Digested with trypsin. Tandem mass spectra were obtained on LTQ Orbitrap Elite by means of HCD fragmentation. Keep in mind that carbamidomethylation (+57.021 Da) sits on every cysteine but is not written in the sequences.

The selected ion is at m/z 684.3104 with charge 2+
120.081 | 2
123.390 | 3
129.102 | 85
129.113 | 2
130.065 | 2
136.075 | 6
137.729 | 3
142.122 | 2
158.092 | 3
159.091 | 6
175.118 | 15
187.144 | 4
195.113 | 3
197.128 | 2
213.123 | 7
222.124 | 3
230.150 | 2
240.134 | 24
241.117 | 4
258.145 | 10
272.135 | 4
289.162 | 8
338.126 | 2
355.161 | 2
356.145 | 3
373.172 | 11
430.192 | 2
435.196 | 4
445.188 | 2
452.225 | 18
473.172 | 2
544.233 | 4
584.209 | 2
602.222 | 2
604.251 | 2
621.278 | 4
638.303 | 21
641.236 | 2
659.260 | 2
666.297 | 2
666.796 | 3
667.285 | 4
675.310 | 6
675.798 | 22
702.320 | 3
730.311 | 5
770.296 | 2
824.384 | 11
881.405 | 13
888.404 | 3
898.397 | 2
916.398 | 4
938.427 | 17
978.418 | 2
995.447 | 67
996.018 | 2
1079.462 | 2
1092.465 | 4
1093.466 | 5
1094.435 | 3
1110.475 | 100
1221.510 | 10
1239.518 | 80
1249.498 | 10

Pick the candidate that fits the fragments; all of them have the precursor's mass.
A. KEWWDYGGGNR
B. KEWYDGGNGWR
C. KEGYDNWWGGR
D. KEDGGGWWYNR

KEDGGGWWYNR, choice D.

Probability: 99%
Ions assigned: immonium R 129.113, immonium Y 136.075, y1-NH3 158.092, immonium W 159.091, y1 175.118, a2 230.150, b2-H2O 240.134, b2-NH3 241.117, b2 258.145, y2-NH3 272.135, y2 289.162, b3-H2O 355.161, b3-NH3 356.145, b3 373.172, b4 430.192, y3-NH3 435.196, y3 452.225, b6 544.233, y4-NH3 621.278, y4 638.303, precursor-H2O²⁺ 675.310, precursor-NH3²⁺ 675.798, a7 702.320, b7 730.311, y5 824.384, y6 881.405, a8 888.404, b8 916.398, y7 938.427, y8-NH3 978.418, y8 995.447, b9 1079.462, y9-H2O 1092.465, y9-H2O isotope 1093.466, y9 1110.475, y10-H2O 1221.510, y10 1239.518